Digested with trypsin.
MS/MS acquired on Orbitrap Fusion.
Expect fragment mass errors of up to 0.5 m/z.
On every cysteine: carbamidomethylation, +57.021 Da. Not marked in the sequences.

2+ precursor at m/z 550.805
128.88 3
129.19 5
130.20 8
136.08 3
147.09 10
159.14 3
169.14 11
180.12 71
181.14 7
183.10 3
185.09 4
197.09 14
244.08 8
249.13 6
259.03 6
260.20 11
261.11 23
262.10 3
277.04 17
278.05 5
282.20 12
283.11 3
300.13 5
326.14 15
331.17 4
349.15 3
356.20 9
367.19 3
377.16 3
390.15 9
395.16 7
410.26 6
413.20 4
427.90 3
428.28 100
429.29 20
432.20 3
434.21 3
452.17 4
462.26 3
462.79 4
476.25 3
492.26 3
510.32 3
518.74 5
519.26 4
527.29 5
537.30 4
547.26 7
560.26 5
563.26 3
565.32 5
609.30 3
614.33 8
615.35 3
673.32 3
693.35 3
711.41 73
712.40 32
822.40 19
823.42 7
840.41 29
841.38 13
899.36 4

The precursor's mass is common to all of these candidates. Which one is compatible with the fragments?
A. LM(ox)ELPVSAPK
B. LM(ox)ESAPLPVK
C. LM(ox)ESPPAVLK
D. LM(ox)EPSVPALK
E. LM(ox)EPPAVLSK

The answer is D.

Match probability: 0.99
Labelled peaks: y1+ = 147.09 | b2-NH3+ = 244.08 | y2+ = 260.20 | b2+ = 261.11 | y3+ = 331.17 | y7++ = 356.20 | b3+ = 390.15 | y4-H2O+ = 410.26 | y4+ = 428.28 | y4+ isotope = 429.29 | y5-NH3+ = 510.32 | y5+ = 527.29 | y6+ = 614.33 | y6+ isotope = 615.35 | b6+ = 673.32 | y7-H2O+ = 693.35 | y7+ = 711.41 | y7+ isotope = 712.40 | y8-H2O+ = 822.40 | y8+ = 840.41